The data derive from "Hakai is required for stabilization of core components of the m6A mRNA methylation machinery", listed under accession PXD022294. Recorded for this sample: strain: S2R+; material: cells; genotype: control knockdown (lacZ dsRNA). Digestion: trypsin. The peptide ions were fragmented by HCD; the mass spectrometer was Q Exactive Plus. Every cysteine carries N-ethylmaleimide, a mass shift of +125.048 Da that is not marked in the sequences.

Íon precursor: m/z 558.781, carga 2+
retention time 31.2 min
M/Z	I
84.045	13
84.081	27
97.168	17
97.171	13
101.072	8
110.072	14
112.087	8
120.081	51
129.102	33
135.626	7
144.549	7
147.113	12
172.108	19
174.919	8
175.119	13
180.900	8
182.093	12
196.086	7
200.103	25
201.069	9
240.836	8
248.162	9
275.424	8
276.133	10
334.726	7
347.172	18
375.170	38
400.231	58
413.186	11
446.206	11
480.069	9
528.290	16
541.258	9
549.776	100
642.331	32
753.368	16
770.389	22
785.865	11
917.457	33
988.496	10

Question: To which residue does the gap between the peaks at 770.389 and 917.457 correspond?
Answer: Peak-to-peak difference 147.068; matches phenylalanine (F), residue mass 147.068.

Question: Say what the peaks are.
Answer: y1 +R = 175.119, y3 +PQ = 400.231, y4 +Q = 528.290, y5 +N = 642.331, y6 +Q = 770.389, y7 +F = 917.457, y8 +A = 988.496, b2 +QA = 200.103, b3 +F = 347.172, y6-NH3 = 753.368, b2-H2O = 182.093, a1 = 101.072, a2 = 172.108, p-H2O^2 = 549.776, internal FQ = 276.133, imm. Q-NH3 = 84.045, imm. R-NH3 = 112.087, imm. F = 120.081

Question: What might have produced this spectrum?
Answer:
- QAFQNQPQR 0.99

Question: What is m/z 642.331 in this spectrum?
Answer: m/z 642.331 is identified as y5, representing the last 5 residues (NQPQR), charge 1+.